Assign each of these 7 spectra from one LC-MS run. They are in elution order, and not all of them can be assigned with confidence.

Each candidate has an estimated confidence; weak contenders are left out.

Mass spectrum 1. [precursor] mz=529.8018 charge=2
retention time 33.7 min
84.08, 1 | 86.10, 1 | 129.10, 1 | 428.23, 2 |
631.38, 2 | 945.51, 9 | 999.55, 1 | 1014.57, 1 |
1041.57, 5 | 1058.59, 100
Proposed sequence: RAAEIRETL
P(correct): 0.60
Fragment assignments: immonium L/I 86.10, b4 428.23, y5 631.38, parent 1058.59

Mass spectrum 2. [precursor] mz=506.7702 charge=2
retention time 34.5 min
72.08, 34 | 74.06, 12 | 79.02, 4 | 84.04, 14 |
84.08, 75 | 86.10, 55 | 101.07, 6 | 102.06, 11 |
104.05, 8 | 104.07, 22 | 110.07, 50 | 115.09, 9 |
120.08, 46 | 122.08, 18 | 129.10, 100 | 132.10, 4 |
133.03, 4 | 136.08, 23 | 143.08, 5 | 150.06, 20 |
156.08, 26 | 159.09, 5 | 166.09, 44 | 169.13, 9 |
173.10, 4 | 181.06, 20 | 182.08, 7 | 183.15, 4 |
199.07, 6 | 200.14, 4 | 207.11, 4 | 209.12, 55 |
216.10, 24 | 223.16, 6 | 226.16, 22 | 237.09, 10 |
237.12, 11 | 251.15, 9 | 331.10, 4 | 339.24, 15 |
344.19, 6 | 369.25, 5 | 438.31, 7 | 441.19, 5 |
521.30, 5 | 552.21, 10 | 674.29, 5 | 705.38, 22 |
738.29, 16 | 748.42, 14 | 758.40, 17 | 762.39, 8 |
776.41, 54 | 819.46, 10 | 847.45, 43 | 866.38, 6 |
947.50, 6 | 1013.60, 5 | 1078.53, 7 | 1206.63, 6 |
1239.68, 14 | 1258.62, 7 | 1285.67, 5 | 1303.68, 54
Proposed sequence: HLRNPSAAF
P(correct): 0.99
Taxon: Homo sapiens
Fragment assignments: immonium L/I 86.10, immonium H 110.07, immonium F 120.08, y1 166.09, a2 223.16, y2 237.12, b2 251.15, b6-18^2+ 344.19, b4 521.30, b6 705.38, a7 748.42, b7-18 758.40, y7 762.39, b7 776.41, a8 819.46, b8 847.45

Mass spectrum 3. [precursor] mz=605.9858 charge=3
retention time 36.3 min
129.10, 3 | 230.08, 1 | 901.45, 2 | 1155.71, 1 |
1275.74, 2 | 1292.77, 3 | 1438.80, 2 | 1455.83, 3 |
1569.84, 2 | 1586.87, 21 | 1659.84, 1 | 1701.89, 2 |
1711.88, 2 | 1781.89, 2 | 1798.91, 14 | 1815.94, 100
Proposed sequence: NDMYHSRALQVVRAR
P(correct): 0.90
Taxon: Homo sapiens
Fragment assignments: b2 230.08, y10 1155.71, y11-17 1275.74, y11 1292.77, y12-17 1438.80, y12 1455.83, y13-17 1569.84, y13 1586.87, y14 1701.89, parent 1815.94

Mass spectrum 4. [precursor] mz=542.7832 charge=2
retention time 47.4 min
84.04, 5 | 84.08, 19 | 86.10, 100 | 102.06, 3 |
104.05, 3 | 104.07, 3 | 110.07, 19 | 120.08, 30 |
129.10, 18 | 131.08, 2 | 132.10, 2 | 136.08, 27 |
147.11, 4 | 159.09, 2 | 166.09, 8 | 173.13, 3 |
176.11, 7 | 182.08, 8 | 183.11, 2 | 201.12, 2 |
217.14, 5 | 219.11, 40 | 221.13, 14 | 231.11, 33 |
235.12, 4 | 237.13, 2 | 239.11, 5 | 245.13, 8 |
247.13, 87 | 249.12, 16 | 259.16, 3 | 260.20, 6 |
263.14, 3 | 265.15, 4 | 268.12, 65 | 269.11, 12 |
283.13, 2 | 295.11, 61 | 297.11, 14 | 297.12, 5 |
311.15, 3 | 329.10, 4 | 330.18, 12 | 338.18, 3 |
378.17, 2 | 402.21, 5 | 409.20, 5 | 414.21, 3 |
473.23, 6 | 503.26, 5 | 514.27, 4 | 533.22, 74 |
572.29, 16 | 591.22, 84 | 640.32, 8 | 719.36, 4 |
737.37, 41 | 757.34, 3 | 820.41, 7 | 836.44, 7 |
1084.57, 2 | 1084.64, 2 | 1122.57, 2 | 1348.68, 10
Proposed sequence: FTVPHTHVF
P(correct): 0.99
Taxon: Homo sapiens
Fragment assignments: immonium H 110.07, immonium F 120.08, y1 166.09, a2 221.13, b2-18 231.11, b2 249.12, y2 265.15, b3-18 330.18, THV internal 338.18, y3 402.21, PHTH internal 473.23, y4 503.26, PHTHV internal 572.29, y5 640.32, y6-18 719.36, y6 737.37, b7 820.41, y7 836.44

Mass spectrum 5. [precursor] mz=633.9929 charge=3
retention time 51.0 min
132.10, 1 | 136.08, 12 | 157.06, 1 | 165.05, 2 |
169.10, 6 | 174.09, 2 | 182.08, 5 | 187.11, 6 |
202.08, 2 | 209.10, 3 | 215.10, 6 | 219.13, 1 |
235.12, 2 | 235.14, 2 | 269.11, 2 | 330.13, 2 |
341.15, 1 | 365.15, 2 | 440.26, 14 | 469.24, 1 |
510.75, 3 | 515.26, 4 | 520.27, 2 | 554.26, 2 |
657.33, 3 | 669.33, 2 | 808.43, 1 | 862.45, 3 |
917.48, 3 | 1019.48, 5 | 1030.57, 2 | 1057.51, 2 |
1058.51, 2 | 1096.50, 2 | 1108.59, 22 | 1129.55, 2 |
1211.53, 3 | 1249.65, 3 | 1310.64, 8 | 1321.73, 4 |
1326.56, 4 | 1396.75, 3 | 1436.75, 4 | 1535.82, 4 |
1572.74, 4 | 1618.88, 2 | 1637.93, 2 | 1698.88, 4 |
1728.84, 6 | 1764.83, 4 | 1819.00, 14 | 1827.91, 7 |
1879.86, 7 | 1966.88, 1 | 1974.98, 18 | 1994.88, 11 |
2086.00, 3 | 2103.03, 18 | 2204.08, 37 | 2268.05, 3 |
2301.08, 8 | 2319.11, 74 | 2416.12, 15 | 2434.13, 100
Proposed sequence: NSYVDYKIFLHTNSKA
P(correct): 0.90
Taxon: Homo sapiens
Fragment assignments: immonium Y 136.08, a2 174.09, b2 202.08, b3 365.15, y5 520.27, y6 657.33, y8 917.48, y9 1030.57, y11 1321.73, y12 1436.75, y13 1535.82, y14 1698.88
Further peaks fit a co-eluting peptide: VDDTQFVRFDSDAASPRGEPRAP (4+), giving y2 187.11, b2 215.10, b3 330.13, y4 440.26, y11 1108.59, y13 1310.64, y15 1572.74, y16 1728.84, y17 1827.91, y18 1974.98, y19 2103.03, y20 2204.08, y21 2319.11, y22 2434.13

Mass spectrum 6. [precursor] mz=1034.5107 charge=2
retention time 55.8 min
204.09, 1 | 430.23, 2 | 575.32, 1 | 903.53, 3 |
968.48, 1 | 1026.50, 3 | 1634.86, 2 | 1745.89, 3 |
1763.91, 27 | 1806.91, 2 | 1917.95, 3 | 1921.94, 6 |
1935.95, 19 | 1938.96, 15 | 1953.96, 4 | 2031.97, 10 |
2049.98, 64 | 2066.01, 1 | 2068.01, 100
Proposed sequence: EPLSYTRFSLARQVDGDN
P(correct): 0.60
Fragment assignments: b17^2+ 968.48, b15-18 1745.89, b15 1763.91, b17-18 1917.95, y17-17 1921.94, b17 1935.95, y17 1938.96, parent 2068.01

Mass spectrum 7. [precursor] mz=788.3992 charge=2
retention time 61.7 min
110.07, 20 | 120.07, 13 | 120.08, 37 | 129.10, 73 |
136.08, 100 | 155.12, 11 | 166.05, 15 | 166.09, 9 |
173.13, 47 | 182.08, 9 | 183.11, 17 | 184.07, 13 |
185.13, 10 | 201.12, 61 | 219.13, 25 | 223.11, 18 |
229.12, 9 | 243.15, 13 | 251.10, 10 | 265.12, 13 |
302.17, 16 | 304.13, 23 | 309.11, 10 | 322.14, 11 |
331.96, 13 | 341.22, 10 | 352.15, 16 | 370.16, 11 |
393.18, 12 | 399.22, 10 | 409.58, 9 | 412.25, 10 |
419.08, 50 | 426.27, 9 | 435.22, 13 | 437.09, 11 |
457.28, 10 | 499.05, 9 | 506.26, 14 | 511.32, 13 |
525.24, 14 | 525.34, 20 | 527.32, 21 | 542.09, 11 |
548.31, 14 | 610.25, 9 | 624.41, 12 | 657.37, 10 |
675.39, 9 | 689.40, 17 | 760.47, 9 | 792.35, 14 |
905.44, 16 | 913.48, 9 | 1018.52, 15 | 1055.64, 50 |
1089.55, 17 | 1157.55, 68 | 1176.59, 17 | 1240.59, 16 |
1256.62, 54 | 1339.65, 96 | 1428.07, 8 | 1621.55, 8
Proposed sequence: YSALILHDDEVTVT
P(correct): 0.99
Taxon: Homo sapiens
Fragment assignments: immonium H 110.07, y1 120.07, immonium Y 136.08, AL internal 185.13, y2-18 201.12, y2 219.13, a2 223.11, EV internal 229.12, b2 251.10, y3-18 302.17, b3-18 304.13, b3 322.14, b4 435.22, b5 548.31, b8 913.48, b10 1157.55, b11 1256.62, b12-18 1339.65

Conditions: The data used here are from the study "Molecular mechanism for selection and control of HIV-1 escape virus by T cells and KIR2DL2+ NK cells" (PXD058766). The study covers Homo sapiens and Human immunodeficiency virus 1. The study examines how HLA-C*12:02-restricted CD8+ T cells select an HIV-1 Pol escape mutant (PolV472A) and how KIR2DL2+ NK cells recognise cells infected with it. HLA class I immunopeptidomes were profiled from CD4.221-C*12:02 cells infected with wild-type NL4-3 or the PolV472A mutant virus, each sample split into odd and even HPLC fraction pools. Sample conditions: strain: CD4.221-C*12:02; material: B lymphoblastoid cells; treatment: HIV-1 NL4-3 PolV472A infection; genotype: virus Pol V472A mutant; time: 3 days post infection; extract: HLA class I peptides (W6/32 immunoprecipitation); fraction: odd fraction pool. Protease treatment was omitted before the peptides were measured. Mass spectrometer used: Q Exactive HF.